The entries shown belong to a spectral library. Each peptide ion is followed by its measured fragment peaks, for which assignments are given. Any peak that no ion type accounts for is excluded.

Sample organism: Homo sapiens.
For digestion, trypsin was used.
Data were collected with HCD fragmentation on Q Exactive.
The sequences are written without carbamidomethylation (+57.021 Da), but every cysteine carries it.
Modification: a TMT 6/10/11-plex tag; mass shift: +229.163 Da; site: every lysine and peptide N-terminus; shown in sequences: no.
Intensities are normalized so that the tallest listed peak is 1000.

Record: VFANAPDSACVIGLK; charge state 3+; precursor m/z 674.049
    120.081 67 (imm F)
    133.043 225 (imm C(cam))
    185.092 22 (internal PD-CO)
    213.086 196 (internal PD)
    230.169 228 (cleaved tag)
    232.075 28 (internal AC)
    232.111 107 (internal CV-CO)
    260.106 49 (internal CV)
    282.108 271 (internal PDS-H2O)
    300.118 151 (internal PDS)
    301.242 26 (a1)
    329.238 86 (b1)
    371.154 34 (internal APDS)
    376.275 438 (y1)
    476.306 107 (b2)
    489.359 209 (y2)
    546.381 848 (y3)
    547.343 150 (b3)
    633.391 37 (a4)
    659.464 471 (y4)
    661.386 484 (b4)
    704.428 119 (a5)
    715.398 35 (b5-NH3)
    732.423 1000 (b5)
    758.532 99 (y5)
    918.562 62 (y6)
    944.502 121 (b7)
    1013.526 39 (b8-H2O)
    1031.534 79 (b8)
    1074.576 27 (a9)
    1084.559 26 (b9-H2O)
    1102.571 109 (b9)
    1234.606 24 (a10)
    1262.601 50 (b10)
Match confidence: confident, 99%

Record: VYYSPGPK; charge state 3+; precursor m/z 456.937
    136.076 615 (imm Y)
    155.081 221 (internal PG)
    157.097 51 (internal SP-CO)
    185.092 40 (internal SP)
    230.170 646 (cleaved tag)
    237.168 409 (y2²⁺)
    242.113 32 (internal SPG)
    265.678 33 (y3²⁺)
    301.243 232 (a1)
    314.205 133 (y4²⁺)
    329.238 614 (b1)
    376.275 741 (y1)
    464.307 124 (a2)
    473.328 834 (y2)
    492.302 1000 (b2)
    512.339 30 (y3-H2O)
    530.350 836 (y3)
    627.366 146 (a3)
    627.403 179 (y4)
    655.365 532 (b3)
    714.400 130 (a4)
    724.386 167 (b4-H2O)
    742.397 292 (b4)
Match confidence: confident, 99%

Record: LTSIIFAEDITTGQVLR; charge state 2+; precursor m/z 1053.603
    120.080 114 (imm F)
    175.118 429 (y1)
    186.087 57 (internal GQ)
    230.169 1000 (cleaved tag)
    271.175 77 (y2-NH3)
    288.201 62 (y2)
    315.258 366 (a1)
    316.112 57 (internal AED)
    343.252 513 (b1)
    416.305 71 (a2)
    444.300 326 (b2)
    463.180 83 (internal FAED)
    503.336 114 (a3)
    513.321 130 (b3-H2O)
    531.332 705 (b3)
    572.349 100 (y5)
    616.420 251 (a4)
    626.405 131 (b4-H2O)
    644.415 587 (b4)
    673.395 77 (y6)
    757.498 500 (b5)
    774.442 94 (y7)
    887.526 617 (y8)
    904.566 224 (b6)
    975.603 114 (b7)
    1002.552 170 (y9)
    1044.597 62 (p-H2O²⁺)
    1104.647 60 (b8)
    1131.593 119 (y10)
    1202.632 209 (y11)
    1219.672 247 (b9)
    1349.700 370 (y12)
    1462.782 269 (y13)
    1575.867 81 (y14)
    1662.897 134 (y15)
    1763.946 223 (y16)
Match confidence: confident, 99%